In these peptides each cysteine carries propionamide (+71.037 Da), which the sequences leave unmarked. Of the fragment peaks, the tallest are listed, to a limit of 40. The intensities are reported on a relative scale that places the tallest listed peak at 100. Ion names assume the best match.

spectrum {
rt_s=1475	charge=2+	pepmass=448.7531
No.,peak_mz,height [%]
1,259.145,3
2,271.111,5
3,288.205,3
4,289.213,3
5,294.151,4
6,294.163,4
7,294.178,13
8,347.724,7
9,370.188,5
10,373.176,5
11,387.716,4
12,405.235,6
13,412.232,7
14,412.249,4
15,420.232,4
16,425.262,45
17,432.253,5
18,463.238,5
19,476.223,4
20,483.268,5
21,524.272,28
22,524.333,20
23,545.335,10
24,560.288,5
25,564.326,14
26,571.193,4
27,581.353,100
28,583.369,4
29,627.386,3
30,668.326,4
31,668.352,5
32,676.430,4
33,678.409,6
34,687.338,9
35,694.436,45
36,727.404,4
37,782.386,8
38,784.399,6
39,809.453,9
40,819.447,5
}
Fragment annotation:
288.21  y2 +LR
425.26  y3 +H
524.33  y4 +V
581.35  y5 +G
694.44  y6 +L
347.72  y6(2+)
809.45  y7 +D
405.24  y7(2+)
373.18  b4
564.33  y5-17
Sequences that fit:
* SDLGVHLR - near certain, 99%
Molecular formula: C38H65N13O12 | Calculated monoisotopic mass: 895.4876 Da | Intensity explained: 58% | Cleavages seen: 6 of 7 | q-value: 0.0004 | Source protein: Transcriptional repressor CTCF (CTCF, P49711) | Protein positions: 450-457 | Species: Homo sapiens | Precursor neutral mass: 895.492 Da

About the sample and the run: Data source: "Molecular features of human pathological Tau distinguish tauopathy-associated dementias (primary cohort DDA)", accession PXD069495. The sample was obtained from Homo sapiens. Recorded for this sample: material: cerebral cortex; clinical group: chronic traumatic encephalopathy; extract: sarkosyl-insoluble fraction. Proteolytic enzyme: trypsin. Data acquired on timsTOF Pro.